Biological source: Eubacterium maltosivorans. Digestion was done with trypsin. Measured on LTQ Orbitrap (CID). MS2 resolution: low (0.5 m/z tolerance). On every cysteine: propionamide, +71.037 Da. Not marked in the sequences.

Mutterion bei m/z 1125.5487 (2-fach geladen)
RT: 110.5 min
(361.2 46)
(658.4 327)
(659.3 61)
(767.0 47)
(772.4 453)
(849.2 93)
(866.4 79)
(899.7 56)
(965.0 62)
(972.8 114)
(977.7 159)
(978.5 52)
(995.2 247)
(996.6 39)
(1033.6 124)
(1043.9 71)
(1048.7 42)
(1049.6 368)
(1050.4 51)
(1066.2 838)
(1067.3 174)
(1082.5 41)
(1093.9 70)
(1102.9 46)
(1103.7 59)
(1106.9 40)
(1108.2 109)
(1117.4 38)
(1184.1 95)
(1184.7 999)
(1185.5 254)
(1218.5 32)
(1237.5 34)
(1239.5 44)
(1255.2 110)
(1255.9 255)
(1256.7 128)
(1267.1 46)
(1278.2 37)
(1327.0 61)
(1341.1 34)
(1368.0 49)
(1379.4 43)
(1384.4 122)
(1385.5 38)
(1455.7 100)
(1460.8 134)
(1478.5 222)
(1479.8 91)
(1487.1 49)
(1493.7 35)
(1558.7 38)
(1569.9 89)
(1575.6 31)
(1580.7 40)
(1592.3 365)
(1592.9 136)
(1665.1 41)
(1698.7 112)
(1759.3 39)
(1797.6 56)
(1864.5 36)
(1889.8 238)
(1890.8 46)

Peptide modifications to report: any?
Modifications to report: none.

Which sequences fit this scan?
AYAFVENAEAPDTVNPSLWR - almost certain

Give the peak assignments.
{"361.2": "y2", "658.4": "y5", "659.3": "y5 M+1", "772.4": "y6", "849.2": "b8-NH3", "866.4": "b8", "899.7": "y16 2+", "972.8": "y17 2+ or y8", "995.2": "b9", "1066.2": "b10", "1067.3": "b10 M+1", "1184.7": "y10", "1185.5": "y10 M+1", "1237.5": "y11-H2O", "1255.9": "y11", "1379.4": "b13", "1384.4": "y12", "1385.5": "y12 M+1", "1455.7": "y13", "1478.5": "b14", "1569.9": "y14", "1575.6": "b15-NH3", "1592.9": "b15", "1698.7": "y15", "1797.6": "y16", "1889.8": "b18", "1890.8": "b18 M+1"}

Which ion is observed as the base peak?
Assignment for m/z 1184.7: y10, i.e. the last 10 residues (PDTVNPSLWR), charge 1+.

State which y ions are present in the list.
y2, y5, y6, y10, y11, y12, y13, y14, y15 and y16.

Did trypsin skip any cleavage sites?
No, none.

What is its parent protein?
Linear primary-alkylsulfatase (CPZ25_003235, A0A4P9C6Q5), residues 90 to 109.